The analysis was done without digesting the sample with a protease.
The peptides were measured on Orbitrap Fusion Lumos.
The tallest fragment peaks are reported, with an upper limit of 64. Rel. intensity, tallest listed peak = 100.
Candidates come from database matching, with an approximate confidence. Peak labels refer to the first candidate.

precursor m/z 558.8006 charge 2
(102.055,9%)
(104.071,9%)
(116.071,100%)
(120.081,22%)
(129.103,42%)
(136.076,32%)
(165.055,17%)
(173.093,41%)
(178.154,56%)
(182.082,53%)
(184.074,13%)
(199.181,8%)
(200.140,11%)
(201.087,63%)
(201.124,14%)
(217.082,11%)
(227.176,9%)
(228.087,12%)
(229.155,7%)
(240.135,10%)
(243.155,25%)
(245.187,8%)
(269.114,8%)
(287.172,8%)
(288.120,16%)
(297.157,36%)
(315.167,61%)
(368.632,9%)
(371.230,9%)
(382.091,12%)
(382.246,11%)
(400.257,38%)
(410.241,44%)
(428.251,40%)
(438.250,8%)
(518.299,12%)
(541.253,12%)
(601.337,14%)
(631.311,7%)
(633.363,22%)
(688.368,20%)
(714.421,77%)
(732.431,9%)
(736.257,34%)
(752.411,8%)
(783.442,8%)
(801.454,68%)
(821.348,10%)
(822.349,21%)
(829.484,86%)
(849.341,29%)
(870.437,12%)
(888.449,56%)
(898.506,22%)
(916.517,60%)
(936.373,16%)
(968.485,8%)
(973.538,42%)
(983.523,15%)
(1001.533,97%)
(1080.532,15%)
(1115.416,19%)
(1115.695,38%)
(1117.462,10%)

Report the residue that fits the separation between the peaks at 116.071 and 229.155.
Gap 113.084: leucine or isoleucine (L/I), residue mass 113.084.

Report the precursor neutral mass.
The calculation (m/z − 1.00728) × 2 returns 1115.587 Da.

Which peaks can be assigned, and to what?
* 116.071 = y1 +P
* 229.155 = y2 +L
* 633.363 = y5 +FKE
* 732.431 = y6 +V
* 829.484 = y7 +P
* 916.517 = y8 +S
* 201.087 = b2 +AE
* 288.120 = b3 +S
* 631.311 = b6 +PVF
* 888.449 = b8 +KE
* 1001.533 = b9 +L
* 714.421 = y6-H2O
* 898.506 = y8-H2O
* 870.437 = b8-H2O
* 983.523 = b9-H2O
* 173.093 = a2
* 973.538 = a9
* 217.082 = int. ES
* 371.230 = int. KEL
* 518.299 = int. FKEL
* 601.337 = int. PVFKE
* 102.055 = Imm-E
* 120.081 = Imm-F

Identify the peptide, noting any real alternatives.
AESPVFKELP
Posterior probability: 99%

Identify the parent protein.
Sodium-dependent phosphate transporter 2 (SLC20A2, Q08357), residues 266 to 275.

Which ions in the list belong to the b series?
b2, b3, b6, b8 and b9.

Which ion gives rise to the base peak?
Assignment for m/z 116.071: y1, i.e. the last residue (P), charge 1+.

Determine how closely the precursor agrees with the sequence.
The computed m/z is 558.8004; the error is therefore +0.3 ppm.